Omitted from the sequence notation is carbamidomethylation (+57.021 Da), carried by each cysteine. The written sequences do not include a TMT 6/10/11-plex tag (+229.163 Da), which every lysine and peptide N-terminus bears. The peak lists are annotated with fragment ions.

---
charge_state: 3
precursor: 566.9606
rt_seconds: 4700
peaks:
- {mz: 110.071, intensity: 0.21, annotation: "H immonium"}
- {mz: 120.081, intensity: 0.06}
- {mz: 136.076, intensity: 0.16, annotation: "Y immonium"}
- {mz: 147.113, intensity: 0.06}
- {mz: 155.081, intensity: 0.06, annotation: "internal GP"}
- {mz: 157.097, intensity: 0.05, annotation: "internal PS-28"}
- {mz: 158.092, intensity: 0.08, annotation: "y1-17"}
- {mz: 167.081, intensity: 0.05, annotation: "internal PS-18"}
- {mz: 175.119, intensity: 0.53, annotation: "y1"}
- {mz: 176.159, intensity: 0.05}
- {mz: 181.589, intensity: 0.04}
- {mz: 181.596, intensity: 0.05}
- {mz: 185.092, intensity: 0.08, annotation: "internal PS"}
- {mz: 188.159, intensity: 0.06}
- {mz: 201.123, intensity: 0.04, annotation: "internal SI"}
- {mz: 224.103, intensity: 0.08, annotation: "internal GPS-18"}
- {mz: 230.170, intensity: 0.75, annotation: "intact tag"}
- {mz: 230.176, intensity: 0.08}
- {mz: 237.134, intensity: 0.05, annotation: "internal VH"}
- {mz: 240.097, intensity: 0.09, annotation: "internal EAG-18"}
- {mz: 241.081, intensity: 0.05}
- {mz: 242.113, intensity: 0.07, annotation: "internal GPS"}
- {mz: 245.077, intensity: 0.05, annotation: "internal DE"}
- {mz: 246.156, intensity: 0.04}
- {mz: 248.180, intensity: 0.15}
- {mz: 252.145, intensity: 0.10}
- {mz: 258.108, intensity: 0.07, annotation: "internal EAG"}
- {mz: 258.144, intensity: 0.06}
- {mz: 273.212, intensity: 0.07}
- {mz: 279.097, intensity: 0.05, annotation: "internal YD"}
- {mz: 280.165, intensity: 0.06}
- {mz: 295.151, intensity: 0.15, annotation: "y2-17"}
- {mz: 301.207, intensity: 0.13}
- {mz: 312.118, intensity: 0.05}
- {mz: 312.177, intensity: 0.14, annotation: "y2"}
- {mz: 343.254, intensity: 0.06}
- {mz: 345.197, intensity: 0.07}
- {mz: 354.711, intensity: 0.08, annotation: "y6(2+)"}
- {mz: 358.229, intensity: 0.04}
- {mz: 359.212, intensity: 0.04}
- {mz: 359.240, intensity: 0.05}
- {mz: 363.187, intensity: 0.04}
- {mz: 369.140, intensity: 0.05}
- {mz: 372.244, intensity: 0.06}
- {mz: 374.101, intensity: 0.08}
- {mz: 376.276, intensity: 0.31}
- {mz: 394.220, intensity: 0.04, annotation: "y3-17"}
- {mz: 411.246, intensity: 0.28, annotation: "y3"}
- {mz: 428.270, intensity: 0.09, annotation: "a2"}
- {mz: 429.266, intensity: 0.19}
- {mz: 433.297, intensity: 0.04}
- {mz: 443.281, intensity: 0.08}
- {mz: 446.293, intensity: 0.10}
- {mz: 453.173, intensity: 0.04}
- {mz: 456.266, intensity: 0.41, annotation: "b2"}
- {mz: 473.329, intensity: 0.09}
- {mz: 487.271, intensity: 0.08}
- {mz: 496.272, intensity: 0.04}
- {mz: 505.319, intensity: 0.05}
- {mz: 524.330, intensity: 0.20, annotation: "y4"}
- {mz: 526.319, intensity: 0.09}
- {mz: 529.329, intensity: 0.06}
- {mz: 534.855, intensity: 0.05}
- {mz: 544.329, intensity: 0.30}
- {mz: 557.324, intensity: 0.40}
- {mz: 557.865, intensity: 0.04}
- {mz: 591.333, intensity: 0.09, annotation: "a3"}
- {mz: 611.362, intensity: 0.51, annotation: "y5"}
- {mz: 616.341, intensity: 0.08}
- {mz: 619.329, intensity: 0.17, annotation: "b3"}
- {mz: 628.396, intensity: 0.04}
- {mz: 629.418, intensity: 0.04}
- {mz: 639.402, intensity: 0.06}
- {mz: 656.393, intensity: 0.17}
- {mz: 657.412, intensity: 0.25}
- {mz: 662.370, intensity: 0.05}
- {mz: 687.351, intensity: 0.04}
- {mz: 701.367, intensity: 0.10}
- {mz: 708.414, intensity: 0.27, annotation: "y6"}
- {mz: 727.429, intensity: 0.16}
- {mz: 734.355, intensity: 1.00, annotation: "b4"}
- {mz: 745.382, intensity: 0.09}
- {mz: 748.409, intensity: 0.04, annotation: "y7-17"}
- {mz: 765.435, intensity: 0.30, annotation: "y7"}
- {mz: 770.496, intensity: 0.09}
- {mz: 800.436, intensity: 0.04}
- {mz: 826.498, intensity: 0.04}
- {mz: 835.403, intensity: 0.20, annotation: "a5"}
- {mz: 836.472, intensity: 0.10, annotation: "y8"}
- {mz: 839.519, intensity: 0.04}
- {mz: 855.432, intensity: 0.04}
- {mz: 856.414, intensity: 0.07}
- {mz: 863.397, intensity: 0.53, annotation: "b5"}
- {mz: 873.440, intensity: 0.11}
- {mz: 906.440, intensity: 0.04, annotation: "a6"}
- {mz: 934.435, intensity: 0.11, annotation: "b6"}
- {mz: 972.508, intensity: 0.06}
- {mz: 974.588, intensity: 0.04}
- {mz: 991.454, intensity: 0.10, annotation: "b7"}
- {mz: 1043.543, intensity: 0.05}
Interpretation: PEYDEAGPSIVHR, 99%
Mods: only the fixed ones
Calculated monoisotopic mass: 1697.8576 Da
Precursor mass error: +1.4 ppm
Bond coverage: 11 of 12
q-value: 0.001

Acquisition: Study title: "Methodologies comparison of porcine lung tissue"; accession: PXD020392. The material is from Sus scrofa domesticus. Proteins were proteolysed with trypsin. Fragmentation: HCD; instrument: Orbitrap Fusion Lumos.